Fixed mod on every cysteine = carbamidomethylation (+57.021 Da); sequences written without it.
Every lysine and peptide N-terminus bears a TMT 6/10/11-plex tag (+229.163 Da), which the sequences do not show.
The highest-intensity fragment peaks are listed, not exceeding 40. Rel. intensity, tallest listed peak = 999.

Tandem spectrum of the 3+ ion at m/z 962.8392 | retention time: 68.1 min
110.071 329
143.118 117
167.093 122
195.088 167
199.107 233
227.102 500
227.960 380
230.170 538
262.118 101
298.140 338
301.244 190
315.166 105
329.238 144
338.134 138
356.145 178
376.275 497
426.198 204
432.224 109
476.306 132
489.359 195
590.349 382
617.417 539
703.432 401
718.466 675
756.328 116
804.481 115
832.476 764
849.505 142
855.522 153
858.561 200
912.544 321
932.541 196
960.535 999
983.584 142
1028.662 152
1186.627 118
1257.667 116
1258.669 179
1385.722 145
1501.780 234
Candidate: VFNLEQPEAQPEEYAGHTGAIK
P(correct): 0.99
Elemental formula: C124[13C]8H202N30[15N]2O40
Precursor error: -0.3 ppm
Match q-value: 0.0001
From protein: Serine-threonine kinase receptor-associated protein (wmd, Q9W1N4)
Protein positions: 129-150
Measured neutral mass: 2885.496 Da
Order not shown by the fragments: P7-E8, P11-Y14, G19-A20
Peak assignments: [(960.535, "b6"), (832.476, "b5"), (718.466, "y5"), (617.417, "y4"), (230.170, "tag ion"), (227.102, "internal PE"), (376.275, "y1"), (703.432, "b4"), (590.349, "b3"), (298.140, "internal PEA"), (110.071, "immonium H"), (912.544, "y7"), (1501.780, "y12"), (199.107, "internal PE-CO"), (426.198, "internal QPEA"), (932.541, "a6"), (489.359, "y2"), (301.244, "a1"), (1258.669, "y10-NH3"), (356.145, "internal PEE"), (195.088, "internal GH"), (855.522, "y6"), (1385.722, "b10"), (329.238, "b1"), (983.584, "y8"), (338.134, "internal PEE-H2O"), (476.306, "b2"), (167.093, "internal GH-CO"), (1186.627, "b8"), (1257.667, "b9"), (804.481, "a5"), (262.118, "internal FN")]

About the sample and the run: Material from Drosophila melanogaster was analysed. Sample details: material: embryos; time: 18-24 h after egg laying; extract: anti-HA immunoprecipitation; mixed conditions: BRWD3-HA IP and Oregon-R control IP, 3 replicates each. Digestion was done with trypsin. The mass spectrometer used was Orbitrap Fusion, with HCD as the fragmentation method.